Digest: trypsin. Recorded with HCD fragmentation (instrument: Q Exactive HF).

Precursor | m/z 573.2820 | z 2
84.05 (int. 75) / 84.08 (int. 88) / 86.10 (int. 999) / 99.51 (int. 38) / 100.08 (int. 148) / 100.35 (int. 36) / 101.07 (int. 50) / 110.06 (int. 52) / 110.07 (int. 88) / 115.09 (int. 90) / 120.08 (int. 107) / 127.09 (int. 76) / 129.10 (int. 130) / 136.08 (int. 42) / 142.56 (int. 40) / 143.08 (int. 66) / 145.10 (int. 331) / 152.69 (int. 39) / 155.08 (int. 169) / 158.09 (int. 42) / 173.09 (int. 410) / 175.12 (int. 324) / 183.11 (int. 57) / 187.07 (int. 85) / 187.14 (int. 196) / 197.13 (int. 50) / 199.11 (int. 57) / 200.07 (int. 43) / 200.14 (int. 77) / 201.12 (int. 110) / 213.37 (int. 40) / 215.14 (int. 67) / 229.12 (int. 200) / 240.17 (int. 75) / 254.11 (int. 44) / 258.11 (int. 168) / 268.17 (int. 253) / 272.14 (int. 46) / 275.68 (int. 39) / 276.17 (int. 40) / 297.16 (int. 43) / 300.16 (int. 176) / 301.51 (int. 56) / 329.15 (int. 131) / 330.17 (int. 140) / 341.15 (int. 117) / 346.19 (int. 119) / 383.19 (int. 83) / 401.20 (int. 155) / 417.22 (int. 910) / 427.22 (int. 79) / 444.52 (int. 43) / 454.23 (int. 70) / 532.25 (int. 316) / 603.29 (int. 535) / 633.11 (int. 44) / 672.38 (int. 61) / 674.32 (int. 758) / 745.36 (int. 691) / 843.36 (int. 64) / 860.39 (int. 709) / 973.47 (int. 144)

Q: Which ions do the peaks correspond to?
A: 175.12: y1 +R; 346.19: y3 +GN; 417.22: y4 +A; 532.25: y5 +D; 603.29: y6 +A; 674.32: y7 +A; 745.36: y8 +A; 860.39: y9 +D; 973.47: y10 +L; 173.09: b2 +AT; 401.20: b4 +LD; 158.09: y1-17; 272.14: y2-17; 329.15: y7-17^2; 843.36: y9-17; 155.08: b2-18; 268.17: b3-18; 383.19: b4-18; 454.23: b5-18; 145.10: a2; 115.09: int AA-28; 143.08: int AA; 187.07: int DA; 187.14: int TL-28; 197.13: int TL-18; 201.12: int LD-28; 215.14: int TL; 229.12: int LD; 258.11: int DAA; 300.16: int LDA; 330.17: int TLD; 86.10: imm(L/I)

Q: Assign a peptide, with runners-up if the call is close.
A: ATLDAAADAGNR
Confidence: very strong
Close rivals: n/a

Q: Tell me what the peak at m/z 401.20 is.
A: Ion: b4. m/z: 401.20. Corresponds to the first 4 residues (ATLD), charge 1+.

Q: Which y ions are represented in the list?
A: y1, y3, y4, y5, y6, y7, y8, y9 and y10.

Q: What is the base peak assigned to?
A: m/z 86.10 is imm(L/I): the immonium ion of leucine or isoleucine.

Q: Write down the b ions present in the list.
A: b2 and b4.